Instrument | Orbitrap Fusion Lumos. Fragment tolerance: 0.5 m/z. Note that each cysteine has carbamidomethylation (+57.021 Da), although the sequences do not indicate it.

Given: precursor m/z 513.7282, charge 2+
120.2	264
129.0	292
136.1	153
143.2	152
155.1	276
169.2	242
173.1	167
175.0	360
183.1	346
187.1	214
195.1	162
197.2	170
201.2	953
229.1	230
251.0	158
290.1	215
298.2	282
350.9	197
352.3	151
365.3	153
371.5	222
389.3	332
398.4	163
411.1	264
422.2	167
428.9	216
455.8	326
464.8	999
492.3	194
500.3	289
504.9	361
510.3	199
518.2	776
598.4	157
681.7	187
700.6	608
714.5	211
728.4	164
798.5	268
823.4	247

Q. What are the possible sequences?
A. DLS(+79.97)LEVDR
Confidence: 98%
Alternative assignments: none

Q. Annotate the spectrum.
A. y1 = 175.0; y2 = 290.1; y3 = 389.3; y4 = 518.2; b2 = 229.1; y4-H2O = 500.3; y6-H3PO4++ = 350.9; b3-H3PO4 = 298.2; b4-H3PO4 = 411.1; a2 = 201.2; precursor-H3PO4++ = 464.8; precursor-H2O++ = 504.9

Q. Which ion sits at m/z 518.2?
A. The ion y4 gives the peak at m/z 518.2; it corresponds to the last 4 residues (EVDR), charge 1+.

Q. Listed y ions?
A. y1, y2, y3 and y4.

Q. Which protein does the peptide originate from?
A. E3 ubiquitin-protein ligase UBR5 (UBR5, O95071), residues 2239 to 2246.

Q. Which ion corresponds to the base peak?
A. m/z 464.8, ion precursor-H3PO4++, the whole peptide after loss of phosphoric acid.